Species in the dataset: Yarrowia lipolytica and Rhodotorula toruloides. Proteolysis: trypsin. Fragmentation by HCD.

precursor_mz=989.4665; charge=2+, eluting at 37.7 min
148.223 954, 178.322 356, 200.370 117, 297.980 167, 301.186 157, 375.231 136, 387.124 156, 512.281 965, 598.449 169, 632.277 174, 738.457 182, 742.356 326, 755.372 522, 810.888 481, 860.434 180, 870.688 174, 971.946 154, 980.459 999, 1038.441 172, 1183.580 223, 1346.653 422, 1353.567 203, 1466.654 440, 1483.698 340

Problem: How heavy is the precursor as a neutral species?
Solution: Evaluating 2 × (m/z − 1.00728) gives 1976.918 Da.

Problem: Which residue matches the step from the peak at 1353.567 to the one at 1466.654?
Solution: The two peaks differ by 113.087; this matches leucine or isoleucine (L/I), residue mass 113.084.

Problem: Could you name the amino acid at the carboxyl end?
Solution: Residue: lysine (K).

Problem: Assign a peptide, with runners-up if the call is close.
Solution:
* EEVHHYQDSDLLPNGPK (firm, 99%)

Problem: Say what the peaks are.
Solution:
| m/z | ion |
|---|---|
| 980.459 | precursor-H2O^2 |
| 512.281 | y5 |
| 810.888 | y14^2 |
| 1466.654 | b12 |
| 1346.653 | y12 |
| 1483.698 | y13 |
| 742.356 | y13^2 |
| 1183.580 | y11 |
| 1353.567 | b11 |
| 738.457 | y7 |
| 860.434 | y15^2 |
| 632.277 | b5 |
| 1038.441 | b8 |
| 301.186 | y3 |

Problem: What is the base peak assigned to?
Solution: The peak at m/z 980.459 belongs to precursor-H2O^2, i.e. the whole peptide after loss of water.